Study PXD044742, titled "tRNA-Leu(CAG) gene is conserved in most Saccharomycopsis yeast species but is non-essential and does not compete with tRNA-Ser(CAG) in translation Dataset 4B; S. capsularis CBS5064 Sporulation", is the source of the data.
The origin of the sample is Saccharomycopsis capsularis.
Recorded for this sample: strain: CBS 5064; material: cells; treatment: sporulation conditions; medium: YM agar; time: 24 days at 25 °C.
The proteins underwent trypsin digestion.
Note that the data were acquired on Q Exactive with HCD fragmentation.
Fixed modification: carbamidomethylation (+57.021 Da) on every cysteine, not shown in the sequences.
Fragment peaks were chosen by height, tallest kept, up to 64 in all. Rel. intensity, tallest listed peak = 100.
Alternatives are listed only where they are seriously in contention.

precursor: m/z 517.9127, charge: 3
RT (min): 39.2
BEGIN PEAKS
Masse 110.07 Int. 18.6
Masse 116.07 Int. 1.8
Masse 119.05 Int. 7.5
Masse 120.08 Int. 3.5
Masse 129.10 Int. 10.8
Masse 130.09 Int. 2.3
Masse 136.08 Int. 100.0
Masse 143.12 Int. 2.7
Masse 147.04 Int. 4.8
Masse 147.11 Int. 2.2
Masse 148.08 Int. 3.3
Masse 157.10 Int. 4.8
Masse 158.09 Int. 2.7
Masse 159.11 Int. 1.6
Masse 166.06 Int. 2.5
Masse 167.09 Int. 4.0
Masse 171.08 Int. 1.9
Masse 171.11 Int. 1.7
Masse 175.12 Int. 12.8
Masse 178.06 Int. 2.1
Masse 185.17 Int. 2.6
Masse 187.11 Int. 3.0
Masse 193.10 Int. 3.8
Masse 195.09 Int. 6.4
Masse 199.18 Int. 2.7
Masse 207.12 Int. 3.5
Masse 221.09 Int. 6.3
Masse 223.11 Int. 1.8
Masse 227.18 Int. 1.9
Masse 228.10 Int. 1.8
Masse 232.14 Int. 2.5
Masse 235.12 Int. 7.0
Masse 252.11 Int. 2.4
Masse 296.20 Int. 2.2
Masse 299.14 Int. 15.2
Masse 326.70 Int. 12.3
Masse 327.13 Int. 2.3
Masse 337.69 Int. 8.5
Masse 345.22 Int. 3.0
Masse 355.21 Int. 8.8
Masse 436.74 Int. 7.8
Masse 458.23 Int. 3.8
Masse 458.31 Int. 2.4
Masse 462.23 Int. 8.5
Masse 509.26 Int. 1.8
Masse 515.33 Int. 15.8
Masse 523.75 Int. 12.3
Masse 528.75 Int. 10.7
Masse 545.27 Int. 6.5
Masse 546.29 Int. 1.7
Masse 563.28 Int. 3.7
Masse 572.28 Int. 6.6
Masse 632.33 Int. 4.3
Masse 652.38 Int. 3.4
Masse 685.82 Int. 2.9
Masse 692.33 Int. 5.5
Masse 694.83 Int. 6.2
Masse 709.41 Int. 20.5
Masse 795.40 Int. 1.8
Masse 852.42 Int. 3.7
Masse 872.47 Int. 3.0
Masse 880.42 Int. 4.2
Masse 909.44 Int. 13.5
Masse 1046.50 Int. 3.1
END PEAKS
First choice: YGTSPHGGYGLGTER
Probability correct: 0.99
Theoretical neutral mass: 1550.7114 Da | Matched intensity: 54% | Backbone bonds with an ion: 10 of 14 | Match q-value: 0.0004 | Residues whose order the peaks leave open: T3-S4, G10-L11, G12-E14
Annotation: immonium H (110.07) | immonium Y (136.08) | internal GL-CO (143.12) | y1-NH3 (158.09) | internal HG-CO (167.09) | internal GL (171.11) | y1 (175.12) | a2 (193.10) | internal HG (195.09) | internal PH-CO (207.12) | b2 (221.09) | y4-NH3 2+ (223.11) | internal PH (235.12) | internal HGG (252.11) | y4 (462.23) | y10 2+ (523.75) | y11-H2O 2+ (563.28) | y11 2+ (572.28) | y6 (632.33) | y14-H2O 2+ (685.82) | y14 2+ (694.83) | y7 (795.40) | y8 (852.42) | y9 (909.44) | y10 (1046.50)